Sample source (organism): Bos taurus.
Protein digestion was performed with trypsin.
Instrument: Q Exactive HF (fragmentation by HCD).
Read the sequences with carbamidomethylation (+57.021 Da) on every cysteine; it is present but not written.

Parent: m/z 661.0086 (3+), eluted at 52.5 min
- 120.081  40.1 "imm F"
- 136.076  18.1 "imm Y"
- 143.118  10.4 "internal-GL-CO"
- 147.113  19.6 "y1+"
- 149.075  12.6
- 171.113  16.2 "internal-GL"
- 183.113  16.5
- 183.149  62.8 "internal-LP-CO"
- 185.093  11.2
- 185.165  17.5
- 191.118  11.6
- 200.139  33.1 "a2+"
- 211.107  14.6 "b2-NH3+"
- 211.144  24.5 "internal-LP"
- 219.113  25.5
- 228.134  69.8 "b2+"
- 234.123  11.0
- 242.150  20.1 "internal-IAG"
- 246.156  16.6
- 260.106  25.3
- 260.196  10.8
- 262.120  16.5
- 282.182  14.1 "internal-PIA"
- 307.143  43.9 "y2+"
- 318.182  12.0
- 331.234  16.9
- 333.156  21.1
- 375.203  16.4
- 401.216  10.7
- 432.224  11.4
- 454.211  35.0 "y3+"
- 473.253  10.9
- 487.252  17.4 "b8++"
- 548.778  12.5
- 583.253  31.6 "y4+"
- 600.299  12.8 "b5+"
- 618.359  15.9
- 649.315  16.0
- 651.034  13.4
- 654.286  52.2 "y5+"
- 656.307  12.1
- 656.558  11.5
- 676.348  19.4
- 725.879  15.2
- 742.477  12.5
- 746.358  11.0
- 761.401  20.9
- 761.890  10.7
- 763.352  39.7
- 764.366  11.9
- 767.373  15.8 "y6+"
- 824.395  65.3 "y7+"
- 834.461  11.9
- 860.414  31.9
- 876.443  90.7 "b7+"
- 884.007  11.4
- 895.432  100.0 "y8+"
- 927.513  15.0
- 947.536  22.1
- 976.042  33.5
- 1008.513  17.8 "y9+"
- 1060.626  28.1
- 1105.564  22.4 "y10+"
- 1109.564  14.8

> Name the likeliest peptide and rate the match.
NLDKEYLPIAGLAEFCK
Posterior probability: 0.99

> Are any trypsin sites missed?
Missed sites: 1, after K4.

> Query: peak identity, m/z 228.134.
It is b2+ at m/z 228.134: the first 2 residues (NL), charge 1+.

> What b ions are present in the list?
b2, b5, b7 and b8.